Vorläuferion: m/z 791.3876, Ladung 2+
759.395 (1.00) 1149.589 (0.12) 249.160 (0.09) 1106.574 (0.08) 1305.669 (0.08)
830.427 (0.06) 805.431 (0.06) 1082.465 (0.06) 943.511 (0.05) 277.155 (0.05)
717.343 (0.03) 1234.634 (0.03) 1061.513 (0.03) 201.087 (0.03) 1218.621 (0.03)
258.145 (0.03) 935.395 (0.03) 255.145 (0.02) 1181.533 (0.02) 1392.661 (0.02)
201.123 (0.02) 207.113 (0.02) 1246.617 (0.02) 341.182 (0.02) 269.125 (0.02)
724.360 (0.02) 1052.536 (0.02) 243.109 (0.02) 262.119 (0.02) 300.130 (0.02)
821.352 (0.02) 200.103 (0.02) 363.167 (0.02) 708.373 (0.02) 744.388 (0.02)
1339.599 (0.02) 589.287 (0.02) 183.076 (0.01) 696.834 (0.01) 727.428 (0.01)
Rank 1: EAMTPGSSLYDLAAR
Confidence: very likely
Modifications: none
Elemental formula: C67H108N18O24S
Calculated monoisotopic mass: 1580.7505 Da
Error: +6.4 ppm
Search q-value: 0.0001
From protein: DNA helicase, putative (CT1622, Q8KC08)
Protein positions: 1153-1167
Order not shown by the fragments: E1-A2, M3-T4, G6-L9, Y10-R15
Assigned peaks: 1149.589: y11, 201.087: b2, 1052.536: y10, 708.373: y6, 183.076: b2-H2O

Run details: The sample derives from Chlorobaculum tepidum TLS. Recorded for this sample: material: whole cell lysate; time: 20 hours post incubation. Proteolysis: trypsin. Precursor fragmentation: HCD.